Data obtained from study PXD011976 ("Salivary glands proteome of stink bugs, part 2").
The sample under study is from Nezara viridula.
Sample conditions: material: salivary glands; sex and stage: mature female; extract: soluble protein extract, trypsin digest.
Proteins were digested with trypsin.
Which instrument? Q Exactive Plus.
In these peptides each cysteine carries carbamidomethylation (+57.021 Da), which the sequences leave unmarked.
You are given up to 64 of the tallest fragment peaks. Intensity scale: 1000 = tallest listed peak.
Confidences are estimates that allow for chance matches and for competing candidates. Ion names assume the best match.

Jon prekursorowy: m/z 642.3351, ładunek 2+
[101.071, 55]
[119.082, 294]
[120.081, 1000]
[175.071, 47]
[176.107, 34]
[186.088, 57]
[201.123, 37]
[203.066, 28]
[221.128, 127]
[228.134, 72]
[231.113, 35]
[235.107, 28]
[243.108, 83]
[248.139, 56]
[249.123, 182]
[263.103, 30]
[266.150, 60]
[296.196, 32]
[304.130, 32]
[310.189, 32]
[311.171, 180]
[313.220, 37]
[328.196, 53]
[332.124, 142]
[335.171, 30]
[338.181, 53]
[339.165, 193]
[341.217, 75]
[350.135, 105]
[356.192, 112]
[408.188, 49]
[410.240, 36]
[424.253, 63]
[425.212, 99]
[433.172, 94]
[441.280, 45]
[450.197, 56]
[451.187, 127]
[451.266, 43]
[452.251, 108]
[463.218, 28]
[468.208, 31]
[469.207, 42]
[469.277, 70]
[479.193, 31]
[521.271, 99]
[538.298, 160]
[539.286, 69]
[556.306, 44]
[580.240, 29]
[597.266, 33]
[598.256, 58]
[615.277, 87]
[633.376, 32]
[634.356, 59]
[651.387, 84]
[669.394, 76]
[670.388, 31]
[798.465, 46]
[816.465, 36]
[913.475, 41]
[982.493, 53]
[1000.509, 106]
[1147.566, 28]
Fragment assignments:
101.071 → a_1
120.081 → imm(F)
186.088 → b_2
201.123 → int. LS
228.134 → int. GGL
235.107 → int. SF
243.108 → b_3
249.123 → y_2-H2O
328.196 → a_4
338.181 → b_4-H2O
339.165 → b_4-NH3
341.217 → int. GGLL
356.192 → b_4
441.280 → a_5
450.197 → y_4-H2O
451.187 → y_4-NH3
451.266 → b_5-H2O
452.251 → b_5-NH3
468.208 → y_4
469.277 → b_5
538.298 → b_6-H2O
539.286 → b_6-NH3
556.306 → b_6
597.266 → y_5-H2O
598.256 → y_5-NH3
615.277 → y_5
651.387 → b_7-H2O
669.394 → b_7
816.465 → b_8
913.475 → b_9-NH3
1000.509 → b_10-NH3
1147.566 → b_11-NH3
Assignment: QGGLLSLFNSFT
Match probability: 99%
Modifications: none | Chemical formula: C59H90N14O18 | Mass error: -0.1 ppm | Matched intensity: 61% | Cleavages seen: 7 of 11 | Protein match: Neuropeptide (NEZAVI_LOCUS10464, A0A9P0HGL9) | Protein positions: 242-253 | Protein's organism: Nezara viridula | Precursor neutral mass: 1282.656 Da | Specificity: one end was not made by the enzyme